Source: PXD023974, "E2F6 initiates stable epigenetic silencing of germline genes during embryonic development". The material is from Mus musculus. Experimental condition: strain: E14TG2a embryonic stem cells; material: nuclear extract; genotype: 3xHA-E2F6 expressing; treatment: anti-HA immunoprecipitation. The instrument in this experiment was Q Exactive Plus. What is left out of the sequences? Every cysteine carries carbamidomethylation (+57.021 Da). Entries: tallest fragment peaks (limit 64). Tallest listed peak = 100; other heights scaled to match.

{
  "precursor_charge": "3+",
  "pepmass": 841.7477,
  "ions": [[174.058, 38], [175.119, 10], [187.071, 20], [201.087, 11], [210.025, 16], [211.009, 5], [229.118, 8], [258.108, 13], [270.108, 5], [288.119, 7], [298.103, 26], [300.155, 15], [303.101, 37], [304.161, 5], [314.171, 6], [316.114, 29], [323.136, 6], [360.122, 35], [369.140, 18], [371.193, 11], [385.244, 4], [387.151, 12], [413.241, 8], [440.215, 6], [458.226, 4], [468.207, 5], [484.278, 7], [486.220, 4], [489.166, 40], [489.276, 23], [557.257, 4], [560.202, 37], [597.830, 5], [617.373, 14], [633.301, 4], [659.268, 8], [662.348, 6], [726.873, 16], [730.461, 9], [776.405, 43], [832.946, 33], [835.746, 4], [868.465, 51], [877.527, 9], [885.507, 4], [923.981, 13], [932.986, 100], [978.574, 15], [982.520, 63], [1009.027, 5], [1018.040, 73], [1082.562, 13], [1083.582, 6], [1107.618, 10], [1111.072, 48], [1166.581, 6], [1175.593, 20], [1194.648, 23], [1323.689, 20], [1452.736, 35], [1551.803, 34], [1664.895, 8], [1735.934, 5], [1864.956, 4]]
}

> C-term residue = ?
It is arginine (R).

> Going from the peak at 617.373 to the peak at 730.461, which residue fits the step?
Observed 113.088, residue mass 113.084, matched to leucine or isoleucine (L/I).

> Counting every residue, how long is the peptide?
22 amino acid residues.

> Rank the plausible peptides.
[Acetyl]-MEGEAVEAIVEESETFIKGKER
Certainty: 0.99

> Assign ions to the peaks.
{"174.058": "b1", "175.119": "y1", "187.071": "internal EG", "201.087": "internal EA", "229.118": "internal VE", "258.108": "internal GEA", "298.103": "internal EGE-H2O", "300.155": "internal EAV", "303.101": "b2", "304.161": "y2", "314.171": "internal EAI", "316.114": "internal EGE", "360.122": "b3", "371.193": "internal AVEA", "387.151": "internal EGEA", "413.241": "internal VEAI", "489.166": "b4", "489.276": "y4", "560.202": "b5", "597.830": "y10^2", "617.373": "y5", "659.268": "b6", "662.348": "y11^2", "726.873": "y12^2", "730.461": "y6", "776.405": "y13^2", "832.946": "y14^2", "835.746": "precursor-H2O^3", "868.465": "y15^2", "877.527": "y7", "923.981": "y16-H2O^2", "932.986": "y16^2", "978.574": "y8", "982.520": "y17^2", "1009.027": "y18-H2O^2", "1018.040": "y18^2", "1082.562": "y19^2", "1107.618": "y9", "1111.072": "y20^2", "1175.593": "y21^2", "1194.648": "y10", "1323.689": "y11", "1452.736": "y12", "1551.803": "y13", "1664.895": "y14", "1735.934": "y15", "1864.956": "y16"}

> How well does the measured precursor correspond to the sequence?
The computed m/z is 841.7476; the error is therefore +0.1 ppm.

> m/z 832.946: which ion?
At m/z 832.946: y14^2, corresponding to the last 14 residues (IVEESETFIKGKER), charge 2+.